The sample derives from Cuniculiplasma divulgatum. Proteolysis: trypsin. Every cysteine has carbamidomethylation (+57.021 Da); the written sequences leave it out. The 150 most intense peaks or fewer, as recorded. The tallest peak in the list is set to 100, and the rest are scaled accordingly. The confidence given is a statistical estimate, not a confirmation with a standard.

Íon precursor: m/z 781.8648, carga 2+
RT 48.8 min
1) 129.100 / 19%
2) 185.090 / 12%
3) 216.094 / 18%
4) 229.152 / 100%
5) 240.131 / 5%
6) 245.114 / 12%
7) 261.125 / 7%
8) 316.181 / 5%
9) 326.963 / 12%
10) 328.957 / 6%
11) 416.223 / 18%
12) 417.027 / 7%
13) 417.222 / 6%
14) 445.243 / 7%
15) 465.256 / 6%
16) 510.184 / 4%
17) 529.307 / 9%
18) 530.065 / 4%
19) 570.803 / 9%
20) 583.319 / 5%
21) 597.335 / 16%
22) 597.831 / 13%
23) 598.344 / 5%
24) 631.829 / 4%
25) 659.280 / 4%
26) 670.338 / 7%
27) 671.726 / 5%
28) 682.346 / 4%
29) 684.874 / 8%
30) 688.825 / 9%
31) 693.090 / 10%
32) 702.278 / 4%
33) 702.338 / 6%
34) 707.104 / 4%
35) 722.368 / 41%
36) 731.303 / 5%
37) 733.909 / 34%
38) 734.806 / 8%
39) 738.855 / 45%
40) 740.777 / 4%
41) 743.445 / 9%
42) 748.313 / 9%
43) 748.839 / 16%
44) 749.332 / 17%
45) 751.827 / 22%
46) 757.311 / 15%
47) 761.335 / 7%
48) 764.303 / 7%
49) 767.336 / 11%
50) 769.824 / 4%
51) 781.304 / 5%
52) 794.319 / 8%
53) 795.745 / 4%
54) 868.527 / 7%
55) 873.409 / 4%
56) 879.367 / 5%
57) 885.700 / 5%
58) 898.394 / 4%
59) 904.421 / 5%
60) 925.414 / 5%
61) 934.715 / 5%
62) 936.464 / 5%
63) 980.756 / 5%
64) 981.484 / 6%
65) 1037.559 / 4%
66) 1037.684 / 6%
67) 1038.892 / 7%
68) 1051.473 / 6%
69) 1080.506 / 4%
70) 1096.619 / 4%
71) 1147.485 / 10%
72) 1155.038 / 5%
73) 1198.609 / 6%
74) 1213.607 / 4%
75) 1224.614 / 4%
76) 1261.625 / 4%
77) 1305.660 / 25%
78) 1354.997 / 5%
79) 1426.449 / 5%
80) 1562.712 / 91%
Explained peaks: y4 at 416.223, y5 at 529.307, y7 at 743.445, b10 at 1147.485, a2 at 216.094, precursor at 1562.712, y4 13C at 417.222
First choice: ENDSDCVTIIPGSR (prob. 60%)
Observed mass: 1561.715 Da